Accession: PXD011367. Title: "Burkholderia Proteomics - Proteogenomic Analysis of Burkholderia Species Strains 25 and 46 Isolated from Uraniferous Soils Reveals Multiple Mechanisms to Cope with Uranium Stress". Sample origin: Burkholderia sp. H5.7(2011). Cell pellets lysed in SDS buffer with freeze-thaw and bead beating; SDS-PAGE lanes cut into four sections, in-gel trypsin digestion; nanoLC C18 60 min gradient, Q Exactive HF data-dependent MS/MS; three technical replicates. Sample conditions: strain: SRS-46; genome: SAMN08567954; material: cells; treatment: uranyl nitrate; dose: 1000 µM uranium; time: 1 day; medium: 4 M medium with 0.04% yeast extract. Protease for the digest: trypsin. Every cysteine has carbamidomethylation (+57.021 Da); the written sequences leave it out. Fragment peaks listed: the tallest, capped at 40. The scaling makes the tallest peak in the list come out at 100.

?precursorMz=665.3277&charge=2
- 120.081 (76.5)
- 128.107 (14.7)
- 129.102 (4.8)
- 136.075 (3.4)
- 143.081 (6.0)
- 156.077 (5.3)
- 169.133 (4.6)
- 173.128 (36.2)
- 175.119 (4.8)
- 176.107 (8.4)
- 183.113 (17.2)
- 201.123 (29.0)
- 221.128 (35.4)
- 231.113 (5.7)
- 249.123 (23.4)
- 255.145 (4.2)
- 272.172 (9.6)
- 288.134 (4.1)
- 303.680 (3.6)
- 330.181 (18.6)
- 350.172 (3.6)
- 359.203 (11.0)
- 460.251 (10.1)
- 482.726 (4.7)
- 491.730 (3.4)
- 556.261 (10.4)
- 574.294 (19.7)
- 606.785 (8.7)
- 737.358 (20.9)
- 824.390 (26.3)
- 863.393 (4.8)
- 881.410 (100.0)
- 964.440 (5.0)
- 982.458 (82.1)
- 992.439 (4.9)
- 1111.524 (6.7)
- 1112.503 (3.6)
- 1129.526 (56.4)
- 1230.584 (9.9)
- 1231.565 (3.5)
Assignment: VTFTGSYNTSPR
Assignment confidence: 99%
Modifications: none | Molecular formula: C58H88N16O20 | Monoisotopic mass: 1328.6361 Da | Precursor mass error: +3.6 ppm | Matched intensity: 92% | Backbone bonds with an ion: 11 of 11 | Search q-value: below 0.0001 | Residues whose order the peaks leave open: none
Peaks accounted for:
- 120.081 (76.5) [immonium F]
- 128.107 (14.7) [?]
- 129.102 (4.8) [?]
- 136.075 (3.4) [immonium Y]
- 143.081 (6.0) [?]
- 156.077 (5.3) [?]
- 169.133 (4.6) [?]
- 173.128 (36.2) [a2]
- 175.119 (4.8) [y1]
- 176.107 (8.4) [?]
- 183.113 (17.2) [b2-H2O]
- 201.123 (29.0) [b2]
- 221.128 (35.4) [TF-CO internal]
- 231.113 (5.7) [TF-H2O internal]
- 249.123 (23.4) [TF internal]
- 255.145 (4.2) [y2-NH3]
- 272.172 (9.6) [y2]
- 288.134 (4.1) [?]
- 303.680 (3.6) [?]
- 330.181 (18.6) [b3-H2O]
- 350.172 (3.6) [TFT internal]
- 359.203 (11.0) [y3]
- 460.251 (10.1) [y4]
- 482.726 (4.7) [y9-H2O++]
- 491.730 (3.4) [y9++]
- 556.261 (10.4) [y10-H2O++]
- 574.294 (19.7) [y5]
- 606.785 (8.7) [y11-H2O++]
- 737.358 (20.9) [y6]
- 824.390 (26.3) [y7]
- 863.393 (4.8) [y8-H2O]
- 881.410 (100.0) [y8]
- 964.440 (5.0) [y9-H2O]
- 982.458 (82.1) [y9]
- 992.439 (4.9) [?]
- 1111.524 (6.7) [y10-H2O]
- 1112.503 (3.6) [y10-NH3]
- 1129.526 (56.4) [y10]
- 1230.584 (9.9) [y11]
- 1231.565 (3.5) [?]